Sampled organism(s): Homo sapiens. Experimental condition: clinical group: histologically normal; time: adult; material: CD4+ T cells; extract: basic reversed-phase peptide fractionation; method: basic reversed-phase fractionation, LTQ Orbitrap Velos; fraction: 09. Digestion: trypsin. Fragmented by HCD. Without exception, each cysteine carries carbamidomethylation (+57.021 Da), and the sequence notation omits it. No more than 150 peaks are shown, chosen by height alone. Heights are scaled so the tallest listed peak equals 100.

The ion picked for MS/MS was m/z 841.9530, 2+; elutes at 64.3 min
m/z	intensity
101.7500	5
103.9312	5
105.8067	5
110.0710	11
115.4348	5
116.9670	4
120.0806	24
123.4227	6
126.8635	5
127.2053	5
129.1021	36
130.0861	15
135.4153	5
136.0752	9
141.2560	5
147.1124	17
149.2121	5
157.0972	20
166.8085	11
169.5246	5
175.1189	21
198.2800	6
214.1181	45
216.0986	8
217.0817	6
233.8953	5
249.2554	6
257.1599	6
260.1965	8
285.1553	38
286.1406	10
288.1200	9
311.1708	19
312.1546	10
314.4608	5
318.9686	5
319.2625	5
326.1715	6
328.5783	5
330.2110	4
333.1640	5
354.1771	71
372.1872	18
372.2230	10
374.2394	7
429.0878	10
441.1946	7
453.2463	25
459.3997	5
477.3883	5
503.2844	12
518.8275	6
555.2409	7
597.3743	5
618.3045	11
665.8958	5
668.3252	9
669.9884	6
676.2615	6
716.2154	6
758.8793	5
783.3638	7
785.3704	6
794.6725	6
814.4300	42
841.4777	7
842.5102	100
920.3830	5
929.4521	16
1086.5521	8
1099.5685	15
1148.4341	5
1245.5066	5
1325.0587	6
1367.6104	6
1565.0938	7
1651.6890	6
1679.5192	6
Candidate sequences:
1. (carb)-LGASVIGIDPVDENIK (0.99)
Chemical formula: C73H123N19O26
Calculated monoisotopic mass: 1681.8887 Da
Intensity explained: 50%
Bond coverage: 12 of 15
Protein: Ubiquinone biosynthesis O-methyltransferase, mitochondrial (COQ3, Q9NZJ6)
Residues: 167-182
Taxon: Homo sapiens
Neutral mass: 1681.891 Da
Order taken from the database: V5-I6, G7-I8, P10-V11
Peak labels:
b4-18: 354.1771
b2: 214.1181
y7: 814.4300
b3: 285.1553
a1: 129.1021
b5-18: 453.2463
b1: 157.0972
b4: 372.1872
y1: 147.1124
y8: 929.4521
y1-17: 130.0861
y10: 1099.5685
y4: 503.2844
y5: 618.3045
int. DPV: 312.1546
int. GID: 286.1406
int. PVDENI: 668.3252
y2: 260.1965
int. GAS: 216.0986
y3: 374.2394
int. PVDEN: 555.2409
int. PVDE: 441.1946
int. IDP: 326.1715
a3: 257.1599